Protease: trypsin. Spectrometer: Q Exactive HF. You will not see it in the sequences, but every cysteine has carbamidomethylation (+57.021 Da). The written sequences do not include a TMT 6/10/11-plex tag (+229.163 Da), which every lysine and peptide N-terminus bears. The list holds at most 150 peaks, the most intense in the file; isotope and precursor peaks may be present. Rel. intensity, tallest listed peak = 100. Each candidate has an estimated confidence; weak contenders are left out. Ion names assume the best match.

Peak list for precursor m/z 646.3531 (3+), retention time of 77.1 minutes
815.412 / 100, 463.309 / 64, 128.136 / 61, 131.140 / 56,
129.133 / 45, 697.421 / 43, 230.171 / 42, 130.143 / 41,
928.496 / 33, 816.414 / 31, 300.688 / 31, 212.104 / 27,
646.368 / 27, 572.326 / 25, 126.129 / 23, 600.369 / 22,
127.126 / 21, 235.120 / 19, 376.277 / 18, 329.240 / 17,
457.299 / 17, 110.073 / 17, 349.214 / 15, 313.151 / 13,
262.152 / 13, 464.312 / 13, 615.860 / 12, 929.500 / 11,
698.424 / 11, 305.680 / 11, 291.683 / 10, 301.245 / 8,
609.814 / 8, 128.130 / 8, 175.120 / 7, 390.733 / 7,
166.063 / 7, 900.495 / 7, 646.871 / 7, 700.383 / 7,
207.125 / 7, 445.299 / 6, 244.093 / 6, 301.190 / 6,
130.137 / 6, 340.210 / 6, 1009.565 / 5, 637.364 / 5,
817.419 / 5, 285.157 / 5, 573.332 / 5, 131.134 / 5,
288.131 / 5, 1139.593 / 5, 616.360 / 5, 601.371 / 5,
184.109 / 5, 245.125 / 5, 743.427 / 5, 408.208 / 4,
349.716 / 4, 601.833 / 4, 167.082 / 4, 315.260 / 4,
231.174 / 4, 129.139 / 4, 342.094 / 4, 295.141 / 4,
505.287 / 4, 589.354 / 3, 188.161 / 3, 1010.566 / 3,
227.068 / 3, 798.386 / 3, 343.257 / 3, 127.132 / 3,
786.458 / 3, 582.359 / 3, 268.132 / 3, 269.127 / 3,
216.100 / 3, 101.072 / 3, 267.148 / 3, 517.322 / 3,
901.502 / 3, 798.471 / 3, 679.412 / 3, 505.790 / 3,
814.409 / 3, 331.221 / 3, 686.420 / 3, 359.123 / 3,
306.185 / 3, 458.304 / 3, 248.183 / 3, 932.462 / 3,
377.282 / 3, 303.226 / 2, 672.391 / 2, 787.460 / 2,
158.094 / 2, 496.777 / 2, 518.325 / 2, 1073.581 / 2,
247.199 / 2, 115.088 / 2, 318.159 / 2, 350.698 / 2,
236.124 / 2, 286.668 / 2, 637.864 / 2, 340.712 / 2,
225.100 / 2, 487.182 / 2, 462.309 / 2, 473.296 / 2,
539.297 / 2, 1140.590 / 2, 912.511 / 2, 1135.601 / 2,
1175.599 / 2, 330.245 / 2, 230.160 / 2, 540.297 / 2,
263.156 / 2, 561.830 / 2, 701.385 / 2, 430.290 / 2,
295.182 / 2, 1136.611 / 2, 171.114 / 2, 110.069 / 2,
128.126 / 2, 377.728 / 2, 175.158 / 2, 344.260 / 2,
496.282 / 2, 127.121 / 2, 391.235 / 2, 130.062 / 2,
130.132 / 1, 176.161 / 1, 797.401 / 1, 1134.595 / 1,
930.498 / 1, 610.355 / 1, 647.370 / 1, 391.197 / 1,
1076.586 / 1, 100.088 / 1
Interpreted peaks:
ion	m/z
y1	376.277
y2	463.309
y3	600.369
y3++	300.688
y4	697.421
y4++	349.214
y5	798.471
y6	912.511
y7	1009.565
y7++	505.287
y8++	561.830
b1	329.240
b2	457.299
b3	572.326
b4	700.383
b5	815.412
b6	928.496
b8	1139.593
y2-H2O	445.299
y3-H2O	582.359
y3-H2O++	291.683
y4-H2O	679.412
y4-H2O++	340.210
y5-H2O++	390.733
y7-H2O++	496.282
y7-NH3++	496.777
b5-H2O	797.401
b5-NH3	798.386
a1	301.245
a4	672.391
internal-PN-CO	184.109
internal-PH-CO	207.125
internal-PN	212.104
internal-NT	216.100
internal-HS	225.100
internal-PH	235.120
internal-QD	244.093
internal-PNT-H2O	295.141
internal-PNT	313.151
internal-DQD	359.123
internal-QDQD	487.182
Q immonium	101.072
H immonium	110.073
intact tag	230.171
reporter ion	126.129
reporter ion	127.121
reporter ion	127.126
reporter ion	127.132
reporter ion	128.126
reporter ion	128.130
reporter ion	128.136
reporter ion	129.133
reporter ion	129.139
reporter ion	130.132
reporter ion	130.137
reporter ion	130.143
reporter ion	131.134
reporter ion	131.140
intact tag M+1	231.174
internal-PH M+1	236.124
y3++ M+1	301.190
b1 M+1	330.245
y4-H2O++ M+1	340.712
y4++ M+1	349.716
y1 M+1	377.282
y5-H2O++ M+1	391.235
b2 M+1	458.304
y2 M+1	464.312
y7++ M+1	505.790
b3 M+1	573.332
y3 M+1	601.371
y4 M+1	698.424
b4 M+1	701.385
b5 M+1	816.414
b5 M+2	817.419
b6 M+1	929.500
b6 M+2	930.498
y7 M+1	1010.566
b8 M+1	1140.590
Peptide: VQDQDLPNTPHSK
P(correct): 0.99
Mods: only the fixed ones; Molecular formula: C78[13C]8H139N21[15N]2O27; Calculated mass: 1936.0420 Da; Precursor error: -2.3 ppm; Cleavages seen: 12 of 12; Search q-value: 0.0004; Observed mass: 1936.037 Da; Residues the ladder does not order: none